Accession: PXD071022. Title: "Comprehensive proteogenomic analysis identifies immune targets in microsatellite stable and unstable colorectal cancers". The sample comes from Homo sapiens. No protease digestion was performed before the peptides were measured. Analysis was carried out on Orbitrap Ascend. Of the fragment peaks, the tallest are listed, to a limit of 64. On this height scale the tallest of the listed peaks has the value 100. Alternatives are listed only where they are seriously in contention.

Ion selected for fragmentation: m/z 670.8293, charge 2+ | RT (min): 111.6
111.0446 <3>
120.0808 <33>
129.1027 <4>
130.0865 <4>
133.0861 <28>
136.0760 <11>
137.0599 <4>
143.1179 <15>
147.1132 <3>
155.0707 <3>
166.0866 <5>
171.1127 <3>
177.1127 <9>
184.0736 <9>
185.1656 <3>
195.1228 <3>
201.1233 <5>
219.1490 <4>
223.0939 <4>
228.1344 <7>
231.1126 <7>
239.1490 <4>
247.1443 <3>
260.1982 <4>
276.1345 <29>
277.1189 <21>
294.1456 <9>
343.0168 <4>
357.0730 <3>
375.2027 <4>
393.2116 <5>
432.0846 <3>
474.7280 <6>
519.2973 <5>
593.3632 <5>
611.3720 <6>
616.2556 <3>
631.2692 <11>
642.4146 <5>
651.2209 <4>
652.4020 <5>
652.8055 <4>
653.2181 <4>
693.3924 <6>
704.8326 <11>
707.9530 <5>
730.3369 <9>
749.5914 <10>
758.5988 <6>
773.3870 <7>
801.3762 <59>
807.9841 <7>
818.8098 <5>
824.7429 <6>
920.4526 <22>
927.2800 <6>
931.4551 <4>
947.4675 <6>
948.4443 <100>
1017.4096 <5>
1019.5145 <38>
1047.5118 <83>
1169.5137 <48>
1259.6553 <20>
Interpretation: RPMMDVAFVQF, 0.99
Modified residues: none
Formula: C61H93N15O15S2
Theoretical neutral mass: 1339.6417 Da
Intensity explained: 60%
Backbone bonds with an ion: 6 of 10
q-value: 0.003
Source protein: BOS complex subunit NOMO1 (NOMO1, Q15155)
Organism: Homo sapiens
Precursor neutral mass: 1339.644 Da
Marked peaks:
120.0808: imm F
143.1179: internal-VA-CO
166.0866: y1
171.1127: internal-VA
219.1490: internal-FV-CO
228.1344: internal-VQ
247.1443: internal-FV
276.1345: y2-H2O
277.1189: y2-NH3
294.1456: y2
375.2027: y3-H2O
393.2116: y3
474.7280: b8(2+)
631.2692: b5
730.3369: b6
801.3762: b7
920.4526: a8
948.4443: b8
1019.5145: a9
1047.5118: b9